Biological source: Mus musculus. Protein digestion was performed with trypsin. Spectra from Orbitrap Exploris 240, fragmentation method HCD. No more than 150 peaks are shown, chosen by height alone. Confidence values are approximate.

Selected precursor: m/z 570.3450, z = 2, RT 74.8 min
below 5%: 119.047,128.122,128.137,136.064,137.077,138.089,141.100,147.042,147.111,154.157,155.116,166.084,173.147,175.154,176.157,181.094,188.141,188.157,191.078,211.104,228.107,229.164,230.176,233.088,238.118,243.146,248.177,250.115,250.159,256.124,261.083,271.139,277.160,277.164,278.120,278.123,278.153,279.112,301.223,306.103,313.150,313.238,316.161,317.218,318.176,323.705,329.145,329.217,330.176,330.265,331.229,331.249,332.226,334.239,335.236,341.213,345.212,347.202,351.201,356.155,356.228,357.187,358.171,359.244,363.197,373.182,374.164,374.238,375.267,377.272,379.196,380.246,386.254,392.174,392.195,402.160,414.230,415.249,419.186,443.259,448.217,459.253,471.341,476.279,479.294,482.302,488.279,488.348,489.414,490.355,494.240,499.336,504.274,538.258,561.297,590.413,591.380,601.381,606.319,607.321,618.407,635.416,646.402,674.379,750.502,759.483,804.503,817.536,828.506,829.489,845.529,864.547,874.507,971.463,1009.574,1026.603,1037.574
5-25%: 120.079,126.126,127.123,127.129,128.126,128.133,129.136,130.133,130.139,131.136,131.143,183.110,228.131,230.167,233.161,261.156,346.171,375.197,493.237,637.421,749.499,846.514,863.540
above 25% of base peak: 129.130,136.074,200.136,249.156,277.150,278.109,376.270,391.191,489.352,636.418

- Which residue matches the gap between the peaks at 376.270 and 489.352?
  The step is 113.082; leucine or isoleucine (L/I) has residue mass 113.084 and matches it.

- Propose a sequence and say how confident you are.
  1. LYNLFLK(+229.16), confident, 99%

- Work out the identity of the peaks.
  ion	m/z
immonium F	120.079
tag reporter	126.126
tag reporter	127.123
tag reporter	127.129
tag reporter	128.122
tag reporter	128.126
tag reporter	128.133
tag reporter	128.137
tag reporter	129.130
tag reporter	129.136
tag reporter	130.133
tag reporter	130.139
tag reporter	131.136
tag reporter	131.143
immonium Y	136.074
immonium Y isotope	137.077
int NL-CO	200.136
int NL	228.131
tag ion	230.167
int LF-CO	233.161
a2	249.156
int YN-CO	250.115
a2 isotope	250.159
int LF	261.156
b2	277.150
int YN	278.109
y1-NH3	359.244
a3	363.197
b3-H2O	373.182
b3-NH3	374.164
int LFL	374.238
int NLF	375.197
y1	376.270
y1 isotope	377.272
b3	391.191
b3 isotope	392.195
y2-H2O	471.341
a4	476.279
int NLFL	488.279
y2	489.352
y2 isotope	490.355
b4	504.274
int YNLF	538.258
y3-H2O	618.407
y3	636.418
y3 isotope	637.421
y4	749.499
y4 isotope	750.502
y5-NH3	846.514
y5	863.540
y5 isotope	864.547
y6-NH3	1009.574
y6	1026.603